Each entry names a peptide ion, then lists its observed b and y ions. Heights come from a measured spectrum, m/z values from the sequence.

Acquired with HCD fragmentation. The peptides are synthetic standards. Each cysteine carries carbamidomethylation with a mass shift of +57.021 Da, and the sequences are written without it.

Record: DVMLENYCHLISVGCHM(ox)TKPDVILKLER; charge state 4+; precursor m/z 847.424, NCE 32
175.119 | 28 y(1)
215.103 | 100 b(2)
346.143 | 55 b(3)
417.246 | 11 y(3)
435.792 | 5 y(7)^2+
459.227 | 6 b(4)
541.832 | 9 y(9)^2+
545.341 | 10 y(4)
605.880 | 4 y(10)^2+
658.425 | 19 y(5)
667.020 | 6 y(17)^3+
742.410 | 6 y(19)^3+
788.096 | 6 y(20)^3+
798.451 | 9 y(13)^2+
801.364 | 6 b(20)^3+
841.440 | 18 y(21)^3+
870.577 | 15 y(7)
878.466 | 10 y(14)^2+
895.794 | 8 y(22)^3+
906.977 | 14 y(15)^2+
933.808 | 17 y(23)^3+
956.511 | 15 y(16)^2+
976.822 | 33 y(24)^3+
1000.027 | 33 y(17)^2+
1014.517 | 35 y(25)^3+
1056.569 | 19 y(18)^2+
1082.657 | 54 y(9)
1113.111 | 20 y(19)^2+
1181.640 | 10 y(20)^2+
1210.752 | 10 y(10)
1311.799 | 9 y(11)

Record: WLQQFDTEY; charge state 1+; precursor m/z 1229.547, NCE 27
300.171 | 42 b(2)
412.171 | 8 y(3)
428.229 | 100 b(3)
556.288 | 79 b(4)
674.267 | 16 y(5)
703.356 | 71 b(5)
802.325 | 29 y(6)
818.383 | 43 b(6)
919.431 | 32 b(7)
930.384 | 26 y(7)
1048.473 | 40 b(8)

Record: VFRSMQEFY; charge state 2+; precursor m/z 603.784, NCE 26
182.081 | 54 y(1)
247.144 | 3 b(2)
329.150 | 33 y(2)
375.192 | 3 b(6)^2+
403.245 | 4 b(3)
439.713 | 22 b(7)^2+
458.192 | 2 y(3)
513.247 | 12 b(8)^2+
586.251 | 3 y(4)
621.318 | 8 b(5)
749.376 | 24 b(6)
878.419 | 100 b(7)
960.424 | 11 y(7)
1025.487 | 50 b(8)
1107.493 | 3 y(8)

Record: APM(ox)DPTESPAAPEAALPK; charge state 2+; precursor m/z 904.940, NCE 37
147.113 | 21 y(1)
169.097 | 20 b(2)
244.166 | 100 y(2)
316.133 | 3 b(3)
357.250 | 9 y(3)
428.287 | 5 y(4)
431.159 | 25 b(4)
499.324 | 6 y(5)
725.419 | 28 y(7)
758.303 | 4 b(7)
796.456 | 6 y(8)
845.335 | 6 b(8)
867.493 | 2 y(9)
964.546 | 16 y(10)
1013.424 | 11 b(10)
1051.578 | 6 y(11)
1084.462 | 14 b(11)
1378.721 | 9 y(14)

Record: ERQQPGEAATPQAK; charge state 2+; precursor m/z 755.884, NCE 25
147.113 | 5 y(1)
218.150 | 18 y(2)
286.151 | 5 b(2)
443.261 | 90 y(4)
542.268 | 30 b(4)
544.309 | 14 y(5)
615.346 | 4 y(6)
682.831 | 30 b(13)^2+
686.383 | 19 y(7)
691.363 | 55 y(13)^2+
825.385 | 27 b(7)
896.422 | 6 b(8)
967.459 | 17 b(9)
969.500 | 24 y(10)
1068.507 | 100 b(10)
1293.618 | 9 b(12)
1364.655 | 9 b(13)

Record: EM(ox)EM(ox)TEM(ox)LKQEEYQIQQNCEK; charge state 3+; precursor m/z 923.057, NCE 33
147.113 | 19 y(1)
276.155 | 15 y(2)
277.085 | 59 b(2)
436.186 | 45 y(3)
550.229 | 82 y(4)
678.288 | 69 y(5)
806.346 | 82 y(6)
862.899 | 15 y(13)^2+
919.430 | 100 y(7)
919.441 | 100 y(14)^2+
1047.489 | 44 y(8)
1057.480 | 12 y(16)^2+
1210.552 | 35 y(9)
1339.595 | 14 y(10)